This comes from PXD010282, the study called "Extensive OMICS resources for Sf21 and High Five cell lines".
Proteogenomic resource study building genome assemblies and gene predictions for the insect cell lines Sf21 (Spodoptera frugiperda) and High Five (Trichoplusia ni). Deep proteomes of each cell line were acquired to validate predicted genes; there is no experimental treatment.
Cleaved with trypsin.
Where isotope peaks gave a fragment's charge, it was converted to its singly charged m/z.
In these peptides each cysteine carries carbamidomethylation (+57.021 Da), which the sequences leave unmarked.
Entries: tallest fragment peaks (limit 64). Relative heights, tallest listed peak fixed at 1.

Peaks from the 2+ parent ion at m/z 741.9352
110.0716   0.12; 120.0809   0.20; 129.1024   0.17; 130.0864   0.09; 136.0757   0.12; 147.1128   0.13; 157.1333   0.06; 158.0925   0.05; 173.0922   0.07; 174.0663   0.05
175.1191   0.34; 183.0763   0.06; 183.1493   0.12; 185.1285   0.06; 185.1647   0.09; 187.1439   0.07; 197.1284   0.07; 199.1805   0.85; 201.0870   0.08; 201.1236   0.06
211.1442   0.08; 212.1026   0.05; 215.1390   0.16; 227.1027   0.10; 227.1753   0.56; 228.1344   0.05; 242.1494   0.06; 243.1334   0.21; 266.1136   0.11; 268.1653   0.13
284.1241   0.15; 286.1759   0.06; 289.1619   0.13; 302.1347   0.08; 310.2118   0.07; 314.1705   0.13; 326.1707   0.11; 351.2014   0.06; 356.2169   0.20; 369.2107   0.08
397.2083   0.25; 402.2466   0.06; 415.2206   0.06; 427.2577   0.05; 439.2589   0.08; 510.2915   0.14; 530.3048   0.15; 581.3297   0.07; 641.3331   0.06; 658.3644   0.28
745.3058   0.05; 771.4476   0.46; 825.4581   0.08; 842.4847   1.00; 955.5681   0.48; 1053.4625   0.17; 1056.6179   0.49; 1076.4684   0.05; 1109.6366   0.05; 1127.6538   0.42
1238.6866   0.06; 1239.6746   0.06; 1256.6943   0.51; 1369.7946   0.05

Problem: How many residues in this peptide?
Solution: 13 amino acid residues.

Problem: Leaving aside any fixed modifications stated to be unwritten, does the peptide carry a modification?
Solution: None to report.

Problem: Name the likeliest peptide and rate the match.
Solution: ILEATIALQQLNR (prob. 0.99)

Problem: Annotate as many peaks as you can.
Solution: 175.1191 y1, 289.1619 y2, 402.2466 y3, 530.3048 y4, 658.3644 y5, 771.4476 y6, 842.4847 y7, 955.5681 y8, 1056.6179 y9, 1127.6538 y10, 1256.6943 y11, 227.1753 b2, 356.2169 b3, 427.2577 b4, 158.0925 y1-NH3, 641.3331 y5-NH3, 825.4581 y7-NH3, 1109.6366 y10-H2O, 1238.6866 y11-H2O, 1239.6746 y11-NH3, 510.2915 b5-H2O, 199.1805 a2, 157.1333 int IA-CO, 173.0922 int AT, 183.0763 int EA-H2O, 185.1285 int IA, 187.1439 int TI-CO, 197.1284 int TI-H2O, 201.0870 int EA, 215.1390 int TI, 228.1344 int LN, 242.1494 int LQ, 243.1334 int LE, 268.1653 int ATI-H2O, 284.1241 int EAT-H2O, 286.1759 int ATI, 302.1347 int EAT, 314.1705 int LEA, 415.2206 int LEAT

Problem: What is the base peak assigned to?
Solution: The signal at m/z 842.4847 corresponds to y7, namely the last 7 residues (ALQQLNR), charge 1+.